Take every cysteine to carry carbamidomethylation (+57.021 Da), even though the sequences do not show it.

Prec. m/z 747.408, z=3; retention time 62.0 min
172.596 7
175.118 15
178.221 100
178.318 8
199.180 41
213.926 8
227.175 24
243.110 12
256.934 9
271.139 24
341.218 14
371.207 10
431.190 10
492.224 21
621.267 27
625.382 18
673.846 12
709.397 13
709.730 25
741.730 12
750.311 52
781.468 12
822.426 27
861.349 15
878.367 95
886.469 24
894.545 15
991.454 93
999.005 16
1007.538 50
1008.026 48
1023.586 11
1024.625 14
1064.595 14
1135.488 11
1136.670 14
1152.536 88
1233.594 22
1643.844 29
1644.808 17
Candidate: LLNQKPLSLK(gg)LQEEGMER
ID confidence: near certain, 99%
Other candidates: none in contention
Theoretical neutral mass: 2239.1995 Da
Bonds covered: 12 of 17
From protein: E3 ubiquitin-protein ligase LRSAM1 (LRSAM1, Q6UWE0)
Observed mass: 2239.202 Da
Residues whose order the peaks leave open: P6-S8, G15-E17
Peak annotations: y1 at 175.118, a2 at 199.180, b2 at 227.175, internal NQ at 243.110, b3 at 341.218, internal NQK at 371.207, y4 at 492.224, y5 at 621.267, b10²⁺ at 625.382, y10²⁺ at 673.846, prec-NH3³⁺ at 741.730, y6 at 750.311, y13²⁺ at 822.426, y7-NH3 at 861.349, y7 at 878.367, y14²⁺ at 886.469, b8 at 894.545, y8 at 991.454, y16-NH3²⁺ at 999.005, y16²⁺ at 1007.538, y9 at 1233.594, y13 at 1643.844

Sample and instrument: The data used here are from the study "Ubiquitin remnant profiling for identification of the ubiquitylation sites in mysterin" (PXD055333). Sample organism: Homo sapiens. Recorded for this sample: strain: HEK293T; material: cells; extract: K-ε-GG ubiquitin remnant peptide enrichment. Digested with trypsin. Peptides were fragmented with HCD and the spectra were recorded on Orbitrap Fusion Lumos.